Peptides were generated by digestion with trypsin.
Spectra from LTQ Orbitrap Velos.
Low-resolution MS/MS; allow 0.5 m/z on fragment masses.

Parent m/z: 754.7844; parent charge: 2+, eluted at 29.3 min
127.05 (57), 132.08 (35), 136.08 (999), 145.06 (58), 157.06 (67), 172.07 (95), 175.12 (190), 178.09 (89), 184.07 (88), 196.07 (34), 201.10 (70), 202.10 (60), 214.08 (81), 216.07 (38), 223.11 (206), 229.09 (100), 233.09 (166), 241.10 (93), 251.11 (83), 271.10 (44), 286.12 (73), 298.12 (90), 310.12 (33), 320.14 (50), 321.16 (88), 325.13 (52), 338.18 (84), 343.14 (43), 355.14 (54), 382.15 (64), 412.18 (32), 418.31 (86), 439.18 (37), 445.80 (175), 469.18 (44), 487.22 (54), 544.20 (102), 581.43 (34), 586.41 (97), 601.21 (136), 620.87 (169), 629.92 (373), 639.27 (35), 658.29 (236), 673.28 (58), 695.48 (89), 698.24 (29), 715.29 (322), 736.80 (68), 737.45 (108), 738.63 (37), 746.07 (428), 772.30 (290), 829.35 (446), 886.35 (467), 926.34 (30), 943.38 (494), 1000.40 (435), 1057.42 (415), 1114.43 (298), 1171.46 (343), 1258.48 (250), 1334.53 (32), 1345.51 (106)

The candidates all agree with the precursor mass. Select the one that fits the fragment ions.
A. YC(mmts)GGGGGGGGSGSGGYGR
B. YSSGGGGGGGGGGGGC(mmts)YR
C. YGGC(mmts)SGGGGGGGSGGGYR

YSSGGGGGGGGGGGGC(mmts)YR, candidate B. Matched ions (b and y): 7 for A, 23 for B and 9 for C.

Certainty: 99%
Annotation: 175.12 -> y(1); 487.22 -> y(3); 544.20 -> y(4); 601.21 -> y(5); 658.29 -> y(6); 715.29 -> y(7); 772.30 -> y(8); 829.35 -> y(9); 886.35 -> y(10); 943.38 -> y(11); 1000.40 -> y(12); 1057.42 -> y(13); 1114.43 -> y(14); 1171.46 -> y(15); 586.41 -> y(15)^2+; 1258.48 -> y(16); 629.92 -> y(16)^2+; 1345.51 -> y(17); 673.28 -> y(17)^2+; 251.11 -> b(2); 737.45 -> b(10); 1334.53 -> b(17); 157.06 -> y(1)-18; 469.18 -> y(3)-18; 698.24 -> y(7)-17; 926.34 -> y(11)-17; 620.87 -> y(16)-18^2+; 233.09 -> b(2)-18; 223.11 -> a(2); 310.12 -> a(3); 321.16 -> y(2)-17 or b(3)-17; 338.18 -> b(3) or y(2); 746.07 -> precursor-18^2+; 738.63 -> b(10) isotope